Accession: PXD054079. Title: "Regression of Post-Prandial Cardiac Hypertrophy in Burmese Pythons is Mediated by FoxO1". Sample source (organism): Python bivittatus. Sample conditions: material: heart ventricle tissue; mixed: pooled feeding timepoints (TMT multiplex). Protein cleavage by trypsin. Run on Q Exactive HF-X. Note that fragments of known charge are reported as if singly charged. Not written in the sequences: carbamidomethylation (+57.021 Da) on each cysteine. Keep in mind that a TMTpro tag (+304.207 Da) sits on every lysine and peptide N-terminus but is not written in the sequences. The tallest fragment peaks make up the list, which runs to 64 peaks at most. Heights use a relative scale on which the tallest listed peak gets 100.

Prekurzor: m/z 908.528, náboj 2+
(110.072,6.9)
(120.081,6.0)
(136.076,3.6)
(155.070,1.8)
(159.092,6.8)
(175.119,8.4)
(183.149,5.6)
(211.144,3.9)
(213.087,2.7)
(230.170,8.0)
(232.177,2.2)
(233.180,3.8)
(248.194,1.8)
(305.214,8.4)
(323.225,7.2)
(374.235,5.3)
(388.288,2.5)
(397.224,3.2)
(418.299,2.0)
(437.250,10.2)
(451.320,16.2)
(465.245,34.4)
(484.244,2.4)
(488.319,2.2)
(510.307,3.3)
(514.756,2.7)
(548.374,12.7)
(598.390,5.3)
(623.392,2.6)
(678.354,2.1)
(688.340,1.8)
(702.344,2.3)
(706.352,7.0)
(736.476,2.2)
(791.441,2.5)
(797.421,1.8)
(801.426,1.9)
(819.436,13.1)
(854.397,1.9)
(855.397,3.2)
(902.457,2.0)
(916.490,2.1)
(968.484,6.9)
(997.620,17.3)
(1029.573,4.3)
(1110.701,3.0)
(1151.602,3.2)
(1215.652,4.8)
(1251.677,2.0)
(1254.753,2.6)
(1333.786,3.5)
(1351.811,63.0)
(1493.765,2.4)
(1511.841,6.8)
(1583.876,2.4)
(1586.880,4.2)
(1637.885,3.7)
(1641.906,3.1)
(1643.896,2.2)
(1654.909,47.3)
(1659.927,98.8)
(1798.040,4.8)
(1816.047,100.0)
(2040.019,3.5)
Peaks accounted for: 175.119: y1 +R; 488.319: y4 +LLS; 997.620: y8; 1110.701: y9 +I; 1254.753: y11 +GS; 1351.811: y12 +P; 465.245: b1 +C; 706.352: b4 +PGS; 819.436: b5 +I; 916.490: b6 +P; 1029.573: b7 +L; 1215.652: b8 +W; 688.340: b4-H2O; 801.426: b5-H2O; 437.250: a1; 678.354: a4; 791.441: a5; 1816.047: precursor; 397.224: internal PLW; 510.307: internal IPLW; 623.392: internal PLWLL; 736.476: internal PLWLLL; 159.092: imm W; 305.214: tag ion
Call: CPGSIPLWLLLSR (confidence 99%)
Modifications: only the fixed ones
Formula: C78[13C]7H139N19[15N]2O20S
Cleavages seen: 9 of 12
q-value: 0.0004
Neutral mass: 1815.041 Da